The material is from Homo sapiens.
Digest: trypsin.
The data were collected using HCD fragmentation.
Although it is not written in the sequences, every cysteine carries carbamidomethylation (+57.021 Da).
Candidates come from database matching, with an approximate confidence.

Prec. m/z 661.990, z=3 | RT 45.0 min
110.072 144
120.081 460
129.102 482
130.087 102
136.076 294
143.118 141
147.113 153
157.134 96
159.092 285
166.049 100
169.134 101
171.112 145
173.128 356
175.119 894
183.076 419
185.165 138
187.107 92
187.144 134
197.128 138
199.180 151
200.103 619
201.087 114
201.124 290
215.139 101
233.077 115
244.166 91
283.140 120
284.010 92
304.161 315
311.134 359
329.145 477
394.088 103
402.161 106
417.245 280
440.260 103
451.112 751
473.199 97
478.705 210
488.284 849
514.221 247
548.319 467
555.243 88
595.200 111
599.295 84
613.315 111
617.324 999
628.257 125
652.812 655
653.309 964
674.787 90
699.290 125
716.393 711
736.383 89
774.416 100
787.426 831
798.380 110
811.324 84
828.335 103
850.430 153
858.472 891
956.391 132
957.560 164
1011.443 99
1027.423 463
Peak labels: 143.118 int(AV-28) | 171.112 int(AV) | 175.119 y1 | 183.076 b2-17 | 200.103 b2 | 201.087 int(EA) | 304.161 y2 | 311.134 b3-18 | 329.145 b3 | 402.161 int(SGEQ) | 417.245 y3 | 488.284 y4 | 555.243 b5 | 617.324 y5 | 628.257 int(PESGEQ) | 699.290 b7 | 716.393 y6 | 787.426 y7 | 828.335 b8 | 858.472 y8 | 956.391 b9 | 1027.423 b10
Proposed sequence: AQEPESGEQAVAAVEALER
Estimated confidence: 99%
PTMs: none
Elemental formula: C82H134N24O33
Monoisotopic mass: 1982.9545 Da
Protein match: Zinc finger protein 496 (ZNF496, Q96IT1)
Residues: 104-122
Stretches of unproven order: A1-Q2, P4-E5, S6-G7